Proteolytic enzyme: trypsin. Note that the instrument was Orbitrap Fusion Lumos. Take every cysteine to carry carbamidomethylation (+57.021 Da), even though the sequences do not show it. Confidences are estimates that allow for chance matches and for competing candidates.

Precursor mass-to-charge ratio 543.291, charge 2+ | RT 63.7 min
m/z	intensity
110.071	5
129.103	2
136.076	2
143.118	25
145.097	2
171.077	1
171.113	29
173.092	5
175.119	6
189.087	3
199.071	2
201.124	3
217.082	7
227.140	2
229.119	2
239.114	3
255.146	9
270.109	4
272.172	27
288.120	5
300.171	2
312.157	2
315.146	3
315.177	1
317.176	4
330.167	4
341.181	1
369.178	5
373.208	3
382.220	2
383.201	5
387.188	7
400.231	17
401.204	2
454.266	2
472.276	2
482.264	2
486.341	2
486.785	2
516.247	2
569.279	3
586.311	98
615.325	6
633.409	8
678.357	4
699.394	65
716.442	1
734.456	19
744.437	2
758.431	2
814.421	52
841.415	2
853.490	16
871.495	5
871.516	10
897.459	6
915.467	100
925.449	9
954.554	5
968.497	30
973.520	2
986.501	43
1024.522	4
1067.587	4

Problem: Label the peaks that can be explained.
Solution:
* 143.118 = a2
* 145.097 = internal AT-CO
* 171.113 = b2
* 173.092 = internal AT
* 175.119 = y1
* 189.087 = internal TD-CO
* 199.071 = internal TD-H2O
* 201.124 = internal DI-CO
* 217.082 = internal TD
* 229.119 = internal DI
* 255.146 = y2-NH3
* 270.109 = internal ATD-H2O
* 272.172 = y2
* 288.120 = internal ATD
* 300.171 = internal IW
* 312.157 = internal TDI-H2O
* 315.146 = internal WQ
* 330.167 = internal TDI
* 369.178 = b4-H2O
* 382.220 = y3-H2O
* 383.201 = y3-NH3
* 387.188 = b4
* 400.231 = y3
* 401.204 = internal ATDI
* 482.264 = b5-H2O
* 516.247 = internal TDIW
* 569.279 = y4-NH3
* 586.311 = y4
* 699.394 = y5
* 897.459 = y7-H2O
* 915.467 = y7
* 968.497 = y8-H2O
* 986.501 = y8

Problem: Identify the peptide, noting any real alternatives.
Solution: VATDIWQPR
Confidence in the match: almost certain

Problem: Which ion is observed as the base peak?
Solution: The ion y7 gives the peak at m/z 915.467; it corresponds to the last 7 residues (TDIWQPR), charge 1+.

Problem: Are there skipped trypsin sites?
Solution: No missed cleavages.

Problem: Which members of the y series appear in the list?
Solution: y1, y2, y3, y4, y5, y7 and y8.

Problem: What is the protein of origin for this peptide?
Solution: Calreticulin (g.21895, A0A1B6GKB2, Cuerna arida), residues 98 to 106.